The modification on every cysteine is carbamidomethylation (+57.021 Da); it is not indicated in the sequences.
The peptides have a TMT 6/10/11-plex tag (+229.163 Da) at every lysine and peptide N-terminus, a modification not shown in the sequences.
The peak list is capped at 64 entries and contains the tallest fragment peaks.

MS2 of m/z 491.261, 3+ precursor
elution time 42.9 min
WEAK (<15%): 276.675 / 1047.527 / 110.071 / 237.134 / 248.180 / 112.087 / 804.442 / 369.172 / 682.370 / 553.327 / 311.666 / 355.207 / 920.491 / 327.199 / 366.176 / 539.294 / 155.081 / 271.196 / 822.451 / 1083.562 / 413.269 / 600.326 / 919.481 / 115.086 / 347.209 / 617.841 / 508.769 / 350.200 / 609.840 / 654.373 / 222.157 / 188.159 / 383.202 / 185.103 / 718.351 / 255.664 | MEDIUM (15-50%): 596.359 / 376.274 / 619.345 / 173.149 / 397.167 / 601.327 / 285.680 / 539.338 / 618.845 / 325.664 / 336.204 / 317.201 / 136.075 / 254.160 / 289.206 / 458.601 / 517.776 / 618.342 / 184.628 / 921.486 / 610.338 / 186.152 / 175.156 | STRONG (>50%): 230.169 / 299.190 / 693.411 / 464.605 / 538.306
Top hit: S[Phospho]PREPGYK - high
Mods: phosphorylation on S1
Theoretical neutral mass: 1470.7638 Da
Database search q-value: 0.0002
Protein match: Thyroid hormone receptor-associated protein 3 (THRAP3, Q9Y2W1)
Residues: 698-705
Organism: Homo sapiens
Observed mass: 1470.761 Da
Peak assignments: immonium R-NH3 = 112.09, immonium Y = 136.08, whole tag = 230.17, b3-H3PO4^2 = 276.68, b3^2 = 325.66, y4^2 = 347.21, a1 = 369.17, y1 = 376.27, internal PRE = 383.20, b1 = 397.17, p-H3PO4^3 = 458.60, y7^2 = 538.31, y2 = 539.34, y3 = 596.36, y4 = 693.41, y5-H2O = 804.44, y5 = 822.45

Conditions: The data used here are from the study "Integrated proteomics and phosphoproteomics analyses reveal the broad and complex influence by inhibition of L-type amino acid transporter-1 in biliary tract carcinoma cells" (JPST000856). Taxon: Homo sapiens. Conditions of this sample: strain: HuCCT1; material: biliary tract cancer cells; extract: IMAC phosphopeptide enrichment. Protease used: trypsin. Run on Q Exactive.